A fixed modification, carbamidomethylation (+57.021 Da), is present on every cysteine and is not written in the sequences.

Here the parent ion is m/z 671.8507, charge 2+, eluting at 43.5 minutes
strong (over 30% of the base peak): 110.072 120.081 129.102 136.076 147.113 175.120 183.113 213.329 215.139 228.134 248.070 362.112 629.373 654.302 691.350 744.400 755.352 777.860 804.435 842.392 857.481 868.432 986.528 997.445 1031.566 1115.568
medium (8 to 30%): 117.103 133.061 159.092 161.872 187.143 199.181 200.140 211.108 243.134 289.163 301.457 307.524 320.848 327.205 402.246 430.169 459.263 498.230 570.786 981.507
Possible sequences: {"VQEEIDQVIGGR": 0.75, "VQEEIDQVLGGR": 0.20}
These differ only by I and L, which have the same mass.
Measured neutral mass: 1341.687 Da
Identified fragments (first sequence): 175.12 [y1 +R], 289.16 [y3 +GG], 402.25 [y4 +I], 629.37 [y6 +QV], 744.40 [y7 +D], 857.48 [y8 +I], 986.53 [y9 +E], 1115.57 [y10 +E], 228.13 [b2 +VQ], 842.39 [b7], 211.11 [b2-NH3], 200.14 [a2], 327.21 [internal VIGG]

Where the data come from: Derived from Danio rerio. The digestion used trypsin. Instrument: Q Exactive HF, HCD.